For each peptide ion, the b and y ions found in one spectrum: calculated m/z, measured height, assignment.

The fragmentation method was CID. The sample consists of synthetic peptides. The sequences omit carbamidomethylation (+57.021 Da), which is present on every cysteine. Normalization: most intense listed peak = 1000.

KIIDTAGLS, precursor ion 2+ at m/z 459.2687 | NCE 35
812.488   850 b8; 789.435   10 y8
699.404   640 b7; 676.351   190 y7
642.382   150 b6; 571.345   110 b5
563.267   230 y6; 470.297   80 b4
448.240   80 y5; 406.747   1000 b8^2
355.270   340 b3; 350.205   100 b7^2
347.193   130 y4; 286.176   20 b5^2
276.155   30 y3; 242.186   150 b2
235.652   100 b4^2; 219.134   40 y2

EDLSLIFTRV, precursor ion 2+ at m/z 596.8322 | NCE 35
1075.578   50 b9; 948.588   70 y8
919.477   40 b8; 835.504   110 y7
818.429   70 b7; 748.472   100 y6
671.361   240 b6; 635.388   430 y5
558.277   150 b5; 538.293   950 b9^2
522.303   1000 y4; 445.193   40 b4
375.235   150 y3; 358.161   40 b3
274.187   60 y2; 245.077   50 b2

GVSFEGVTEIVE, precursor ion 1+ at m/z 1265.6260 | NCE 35
1118.573   920 b11; 1109.536   40 y10
1022.504   30 y9; 1019.504   1000 b10
906.420   260 b9; 875.436   50 y8
777.378   60 b8; 746.393   40 y7
676.330   110 b7; 590.303   20 y5
577.262   10 b6; 520.240   20 b5

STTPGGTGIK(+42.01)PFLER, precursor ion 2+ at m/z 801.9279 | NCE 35
1428.737   10 b14; 1313.721   50 y12
1299.694   10 b13; 1216.668   10 y11
1159.647   20 y10; 1102.625   30 y9
1001.578   80 y8; 944.556   20 y7
942.489   90 b10; 831.472   150 y6
772.384   160 b9; 707.888   200 y13^2
661.367   290 y5; 659.299   20 b8
657.364   1000 y12^2; 417.246   20 y3
304.162   10 y2

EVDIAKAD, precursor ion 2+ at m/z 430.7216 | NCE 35
731.393   10 y7; 727.398   30 b7
656.361   10 b6; 632.325   200 y6
528.266   20 b5; 517.298   80 y5
457.229   20 b4; 404.214   1000 y4
366.200   50 y7^2; 364.203   40 b7^2
344.145   20 b3; 333.177   400 y3
316.666   70 y6^2; 229.118   70 b2
205.082   80 y2; 134.045   50 y1

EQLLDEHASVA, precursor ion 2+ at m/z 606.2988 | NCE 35
1023.474   213 b9; 954.489   340 y9
936.442   32 b8; 865.405   74 b7
841.405   447 y8; 728.321   840 y7
613.294   74 y6; 599.304   21 b5
561.775   1000 b10^2; 541.777   64 y10^2
512.241   138 b9^2; 484.251   160 y5
477.748   117 y9^2; 468.725   53 b8^2
433.206   21 b7^2; 421.206   21 y8^2
371.193   74 b3; 347.193   21 y4
276.155   21 y3; 258.108   117 b2
189.123   96 y2

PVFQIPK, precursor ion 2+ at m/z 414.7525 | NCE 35
731.445   140 y6; 682.392   30 b6
632.377   1000 y5; 585.340   110 b5
485.308   50 y4; 472.255   70 b4
357.250   40 y3; 344.197   30 b3
244.166   180 y2; 197.128   220 b2
147.113   30 y1

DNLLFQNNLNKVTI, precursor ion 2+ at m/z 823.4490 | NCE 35
1413.749   620 b12; 1314.680   130 b11
1303.737   20 y11; 1190.653   70 y10
1186.585   100 b10; 1072.542   90 b9
1043.584   50 y9; 959.458   30 b8
915.526   40 y8; 845.415   30 b7
801.483   30 y7; 765.936   20 y13^2
757.902   1000 b13^2; 731.372   110 b6
708.914   40 y12^2; 707.378   360 b12^2
687.440   30 y6; 657.844   240 b11^2
603.314   80 b5; 574.356   40 y5
460.313   30 y4; 456.245   100 b4
343.161   70 b3; 332.218   20 y3
233.150   30 y2

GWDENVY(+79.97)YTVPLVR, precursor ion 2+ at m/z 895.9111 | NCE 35
1616.703   20 b13; 1432.687   10 y11
1307.498   380 b10; 1303.645   60 y10
1208.430   70 b9; 1189.602   80 y9
1107.382   50 b8; 1090.533   330 y8
944.319   70 b7; 867.400   30 y13^2
847.504   180 y7; 774.361   30 y12^2
716.847   20 y11^2; 701.289   100 b6
684.440   180 y6; 602.221   20 b5
583.393   140 y5; 484.324   1000 y4
387.271   10 y3; 359.135   20 b3

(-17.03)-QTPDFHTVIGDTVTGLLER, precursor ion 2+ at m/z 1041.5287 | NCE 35
1907.938   40 b18; 1778.896   20 b17
1665.812   40 b16; 1552.728   20 b15
1510.822   90 y14; 1495.706   20 b14
1394.659   30 b13; 1373.763   520 y13
1295.590   30 b12; 1272.716   430 y12
1194.543   210 b11; 1173.647   890 y11
1079.516   60 b10; 1060.563   1000 y10
1022.494   480 b9; 1003.542   140 y9
986.013   20 y18^2; 935.489   180 y17^2
909.410   280 b8; 889.952   150 b17^2
888.515   480 y8; 829.449   250 y15^2
810.342   260 b7; 787.467   80 y7
755.915   130 y14^2; 748.357   20 b14^2
709.294   240 b6; 697.833   20 b13^2
688.399   130 y6; 587.351   80 y5
572.235   20 b5; 530.330   20 y4
425.167   20 b4; 417.246   40 y3